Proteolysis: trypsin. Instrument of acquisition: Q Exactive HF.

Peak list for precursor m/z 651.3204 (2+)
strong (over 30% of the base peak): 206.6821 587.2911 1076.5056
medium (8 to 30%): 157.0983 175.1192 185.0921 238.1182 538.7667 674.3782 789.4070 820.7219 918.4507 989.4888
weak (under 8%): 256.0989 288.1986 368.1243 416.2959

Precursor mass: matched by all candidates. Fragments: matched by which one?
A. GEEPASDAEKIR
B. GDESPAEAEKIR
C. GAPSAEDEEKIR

Choice C (GAPSAEDEEKIR). b and y ions matched: 3 for A, 3 for B and 10 for C.

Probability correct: 99%
Explained peaks: 175.1192 = y1, 288.1986 = y2, 416.2959 = y3, 674.3782 = y5, 789.4070 = y6, 918.4507 = y7, 989.4888 = y8, 1076.5056 = y9, 538.7667 = y9²⁺, 587.2911 = y10²⁺, 157.0983 = int(PS-CO), 185.0921 = int(PS)